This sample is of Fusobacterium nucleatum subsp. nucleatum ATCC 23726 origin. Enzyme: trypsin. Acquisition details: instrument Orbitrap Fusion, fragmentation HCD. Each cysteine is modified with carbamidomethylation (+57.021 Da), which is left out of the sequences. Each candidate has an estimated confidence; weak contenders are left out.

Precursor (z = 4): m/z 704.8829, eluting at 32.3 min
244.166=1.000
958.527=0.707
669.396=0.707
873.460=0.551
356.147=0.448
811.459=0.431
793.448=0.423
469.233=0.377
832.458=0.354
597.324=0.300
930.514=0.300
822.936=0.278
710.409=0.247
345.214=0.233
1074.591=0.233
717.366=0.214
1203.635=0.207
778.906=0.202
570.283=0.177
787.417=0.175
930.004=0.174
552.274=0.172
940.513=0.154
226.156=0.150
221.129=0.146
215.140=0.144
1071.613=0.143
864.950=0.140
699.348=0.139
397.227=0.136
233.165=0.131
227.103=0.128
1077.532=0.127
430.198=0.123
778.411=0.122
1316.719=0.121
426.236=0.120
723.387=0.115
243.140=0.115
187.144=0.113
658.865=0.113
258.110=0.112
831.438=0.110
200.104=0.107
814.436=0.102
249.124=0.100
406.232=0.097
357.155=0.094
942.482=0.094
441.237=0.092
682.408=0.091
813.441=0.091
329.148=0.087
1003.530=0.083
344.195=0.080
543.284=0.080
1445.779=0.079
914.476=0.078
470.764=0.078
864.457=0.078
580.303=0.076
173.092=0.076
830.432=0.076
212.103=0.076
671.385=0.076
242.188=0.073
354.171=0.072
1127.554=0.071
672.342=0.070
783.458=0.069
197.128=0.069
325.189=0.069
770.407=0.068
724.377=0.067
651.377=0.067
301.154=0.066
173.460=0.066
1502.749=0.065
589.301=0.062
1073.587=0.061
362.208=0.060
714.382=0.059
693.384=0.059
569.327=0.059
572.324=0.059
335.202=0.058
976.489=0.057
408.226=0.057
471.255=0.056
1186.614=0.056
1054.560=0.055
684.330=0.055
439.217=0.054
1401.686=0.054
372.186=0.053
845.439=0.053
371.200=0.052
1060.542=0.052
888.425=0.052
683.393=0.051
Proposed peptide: KLPEEITFITAQELENKYPNLTPK - almost certain
Modifications: none | Calculated mass: 2815.5008 Da | Error: +0.6 ppm | Matched intensity: 74% | Bond coverage: 16 of 23 | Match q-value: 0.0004 | Protein match: Aspartate--ammonia ligase (asnA, P58824) | Order not shown by the fragments: K1-L2, P3-E5, N16-K17, P19-L21, P23-K24
Explained peaks: {"y2": 244.166, "b8": 958.527, "y6": 669.396, "y15^2": 873.460, "int(PEE)": 356.147, "b7": 811.459, "b7-H2O": 793.448, "int(LPEE)": 469.233, "y7": 832.458, "b5": 597.324, "y14^2": 822.936, "b6": 710.409, "y3": 345.214, "y9": 1074.591, "y10": 1203.635, "y13-NH3^2": 778.906, "y13^2": 787.417, "y16^2": 930.004, "b8-H2O": 940.513, "y2-H2O": 226.156, "int(TF-CO)": 221.129, "int(IT)": 215.140, "b9": 1071.613, "y15-NH3^2": 864.950, "b7-H2O^2": 397.227, "int(PE)": 227.103, "y13-H2O^2": 778.411, "y11": 1316.719, "int(PNLT)": 426.236, "y12^2": 723.387, "int(IT-CO)": 187.144, "y11^2": 658.865, "int(QE)": 258.110, "int(AQ)": 200.104, "int(TF)": 249.124, "b7^2": 406.232, "int(AQE)": 329.148, "y17^2": 1003.530, "int(ITF-H2O)": 344.195, "y12": 1445.779, "b8-H2O^2": 470.764, "y15-H2O^2": 864.457, "b5-NH3": 580.303, "int(TA)": 173.092, "int(PN)": 212.103, "b2": 242.188, "a7": 783.458, "int(IT-H2O)": 197.128, "int(PNL)": 325.189, "y6-H2O": 651.377, "int(ITF)": 362.208, "y12-H2O^2": 714.382, "b6-NH3": 693.384, "a5": 569.327, "y6^2": 335.202, "b8-NH3^2": 471.255, "y10-NH3": 1186.614, "int(ENK)": 372.186}